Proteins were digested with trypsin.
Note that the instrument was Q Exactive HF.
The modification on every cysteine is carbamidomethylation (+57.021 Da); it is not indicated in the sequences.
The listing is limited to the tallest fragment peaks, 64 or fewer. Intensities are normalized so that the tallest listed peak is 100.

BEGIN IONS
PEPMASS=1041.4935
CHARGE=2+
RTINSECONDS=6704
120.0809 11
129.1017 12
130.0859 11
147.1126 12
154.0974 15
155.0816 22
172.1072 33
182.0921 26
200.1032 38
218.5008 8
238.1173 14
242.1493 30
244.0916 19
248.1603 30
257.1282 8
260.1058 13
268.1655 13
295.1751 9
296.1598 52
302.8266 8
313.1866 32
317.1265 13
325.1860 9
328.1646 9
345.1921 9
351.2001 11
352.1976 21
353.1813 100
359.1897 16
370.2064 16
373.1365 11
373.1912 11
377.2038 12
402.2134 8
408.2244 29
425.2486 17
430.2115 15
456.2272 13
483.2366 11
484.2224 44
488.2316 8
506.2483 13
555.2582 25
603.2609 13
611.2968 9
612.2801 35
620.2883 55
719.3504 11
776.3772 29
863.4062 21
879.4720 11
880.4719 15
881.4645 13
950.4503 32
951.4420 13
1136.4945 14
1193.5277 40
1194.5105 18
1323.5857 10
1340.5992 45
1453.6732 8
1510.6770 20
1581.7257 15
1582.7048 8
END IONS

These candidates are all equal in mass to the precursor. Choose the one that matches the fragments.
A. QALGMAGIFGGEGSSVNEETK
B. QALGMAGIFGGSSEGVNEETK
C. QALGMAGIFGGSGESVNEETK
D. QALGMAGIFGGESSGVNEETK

Choose D, QALGMAGIFGGESSGVNEETK. Number of matched b and y ions: 16 for A, 16 for B, 15 for C and 18 for D.

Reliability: near certain, 99%
Assigned peaks:
120.0809 immonium F
129.1017 y1-H2O
130.0859 y1-NH3
147.1126 y1
172.1072 a2
182.0921 b2-H2O
200.1032 b2
242.1493 int. ALG
244.0916 int. NE
248.1603 y2
260.1058 int. GMA
295.1751 b3-H2O
296.1598 b3-NH3
313.1866 b3
317.1265 int. GMAG
352.1976 b4-H2O
353.1813 b4-NH3
359.1897 y3-H2O
370.2064 b4
373.1365 int. NEE
373.1912 int. ALGM
377.2038 y3
483.2366 b5-H2O
484.2224 b5-NH3
488.2316 y4-H2O
506.2483 y4
555.2582 b6-NH3
603.2609 y5-NH3
611.2968 b7-H2O
612.2801 b7-NH3
620.2883 y5
719.3504 y6
776.3772 y7
863.4062 y8
950.4503 y9
1136.4945 y11
1193.5277 y12
1323.5857 y13-NH3
1340.5992 y13
1453.6732 y14
1510.6770 y15
1581.7257 y16